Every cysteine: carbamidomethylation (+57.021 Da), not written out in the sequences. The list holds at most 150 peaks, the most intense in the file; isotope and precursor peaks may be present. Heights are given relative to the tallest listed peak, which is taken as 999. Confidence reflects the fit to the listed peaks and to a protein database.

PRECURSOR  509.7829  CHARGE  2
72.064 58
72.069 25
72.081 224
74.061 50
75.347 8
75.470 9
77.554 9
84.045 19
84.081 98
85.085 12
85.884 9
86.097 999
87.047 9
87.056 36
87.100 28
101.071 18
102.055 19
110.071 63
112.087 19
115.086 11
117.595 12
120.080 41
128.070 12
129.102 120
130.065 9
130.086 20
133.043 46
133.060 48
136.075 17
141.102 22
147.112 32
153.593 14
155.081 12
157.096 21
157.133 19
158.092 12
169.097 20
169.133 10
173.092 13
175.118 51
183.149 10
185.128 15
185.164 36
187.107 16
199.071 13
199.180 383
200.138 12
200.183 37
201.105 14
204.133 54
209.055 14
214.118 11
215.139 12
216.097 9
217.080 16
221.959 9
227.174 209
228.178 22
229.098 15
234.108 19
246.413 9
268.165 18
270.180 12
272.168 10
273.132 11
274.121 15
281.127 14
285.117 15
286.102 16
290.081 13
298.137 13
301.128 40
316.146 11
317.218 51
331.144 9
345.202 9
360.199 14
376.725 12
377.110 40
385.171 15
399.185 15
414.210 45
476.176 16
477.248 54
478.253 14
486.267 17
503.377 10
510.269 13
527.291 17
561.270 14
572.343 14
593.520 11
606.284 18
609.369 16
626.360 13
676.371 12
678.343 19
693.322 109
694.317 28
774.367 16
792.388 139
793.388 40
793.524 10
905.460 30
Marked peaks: 72.081 imm V, 84.045 imm E-H2O, 84.081 imm K-NH3, 85.085 imm K-NH3 iso1, 86.097 imm L/I, 87.100 imm L/I iso1, 102.055 imm E, 129.102 y1-H2O, 130.086 y1-NH3, 133.043 imm C(cam), 147.112 y1, 187.107 y2-NH3, 199.071 internal-SE-H2O, 199.180 a2, 200.183 a2 iso1, 204.133 y2, 217.080 internal-SE, 227.174 b2, 228.178 b2 iso1, 274.121 internal-CL, 290.081 internal-EC, 317.218 y3, 331.144 internal-CLG, 377.110 internal-SEC, 476.176 internal-VSEC, 477.248 y4, 478.253 y4 iso1, 606.284 y5, 693.322 y6, 792.388 y7, 793.388 y7 iso1
First choice: ILVSECLGK [99%]
Mods: only the fixed ones
Calculated mass: 1017.5529 Da
Mass error: -1.6 ppm
Backbone bonds with an ion: 7 of 8
Taxon: Nitrospira moscoviensis
Precursor neutral mass: 1017.551 Da
Stretches of unproven order: none

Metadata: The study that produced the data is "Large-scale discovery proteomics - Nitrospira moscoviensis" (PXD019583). Taxonomy: Nitrospira moscoviensis. Sample conditions: run type: fraction series; strain: M-1; genome: NZ_CP011801.1; material: cells; medium: NOB mineral salts medium with nitrite; setting: membrane bioreactor, steady state; extract: soluble protein fraction, high pH reversed-phase fractionated; fraction: high pH fraction 4. Peptides were produced with trypsin as the protease. The peptides were measured on Q Exactive.